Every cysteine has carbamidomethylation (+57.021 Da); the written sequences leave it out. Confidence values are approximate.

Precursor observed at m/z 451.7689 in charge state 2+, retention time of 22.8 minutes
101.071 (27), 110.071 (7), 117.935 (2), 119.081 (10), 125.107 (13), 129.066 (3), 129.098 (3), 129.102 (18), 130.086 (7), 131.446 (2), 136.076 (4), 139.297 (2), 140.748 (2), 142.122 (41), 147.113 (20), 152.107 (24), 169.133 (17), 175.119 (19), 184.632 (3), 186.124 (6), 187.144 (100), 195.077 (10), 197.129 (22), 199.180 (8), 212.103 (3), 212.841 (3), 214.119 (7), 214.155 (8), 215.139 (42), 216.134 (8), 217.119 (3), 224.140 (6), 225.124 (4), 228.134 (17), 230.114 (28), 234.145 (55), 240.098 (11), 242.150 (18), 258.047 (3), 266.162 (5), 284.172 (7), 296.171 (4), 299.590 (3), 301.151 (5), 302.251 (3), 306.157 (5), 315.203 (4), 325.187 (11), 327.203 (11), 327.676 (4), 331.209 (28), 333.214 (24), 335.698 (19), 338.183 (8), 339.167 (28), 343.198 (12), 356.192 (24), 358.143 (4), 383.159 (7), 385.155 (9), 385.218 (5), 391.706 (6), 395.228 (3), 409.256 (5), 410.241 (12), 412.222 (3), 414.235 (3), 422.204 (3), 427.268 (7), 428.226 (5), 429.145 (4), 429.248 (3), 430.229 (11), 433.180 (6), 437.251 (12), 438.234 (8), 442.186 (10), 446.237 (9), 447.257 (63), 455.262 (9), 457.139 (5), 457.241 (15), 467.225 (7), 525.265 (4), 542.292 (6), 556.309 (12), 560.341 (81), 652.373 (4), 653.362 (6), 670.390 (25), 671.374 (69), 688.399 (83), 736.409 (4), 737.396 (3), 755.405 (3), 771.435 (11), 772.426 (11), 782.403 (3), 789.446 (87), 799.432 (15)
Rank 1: LTQLNVSK - 99%
Theoretical neutral mass: 901.5233 Da
Matched intensity: 67%
Cleavages seen: 7 of 7
Protein's organism: Flavobacterium johnsoniae
Order not fixed by the main ion series: none
Labelled peaks: 147.113 [y1], 234.145 [y2], 333.214 [y3], 447.257 [y4], 560.341 [y5], 688.399 [y6], 789.446 [y7], 395.228 [y7 2+], 215.139 [b2], 343.198 [b3], 129.102 [y1-H2O], 130.086 [y1-NH3], 216.134 [y2-H2O], 217.119 [y2-NH3], 429.248 [y4-H2O], 430.229 [y4-NH3], 670.390 [y6-H2O], 671.374 [y6-NH3], 335.698 [y6-H2O 2+], 771.435 [y7-H2O], 772.426 [y7-NH3], 197.129 [b2-H2O], 325.187 [b3-H2O], 652.373 [b6-NH3], 187.144 [a2], 315.203 [a3], 186.124 [NV-CO internal], 212.103 [TQ-H2O internal], 214.119 [NV internal], 214.155 [QL-CO internal], 228.134 [LN internal], 230.114 [TQ internal], 242.150 [QL internal], 301.151 [NVS internal], 327.203 [LNV internal], 356.192 [QLN internal], 414.235 [LNVS internal], 455.262 [QLNV internal], 457.241 [TQLN internal], 101.071 [imm. Q]

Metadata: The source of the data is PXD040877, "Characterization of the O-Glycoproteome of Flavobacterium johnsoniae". The sample was sourced from Flavobacterium johnsoniae UW101. Sample details: strain: UW101; extract: SDS-PAGE gel bands, trypsin digest. Protease: trypsin. Spectra were acquired on Orbitrap Fusion Lumos.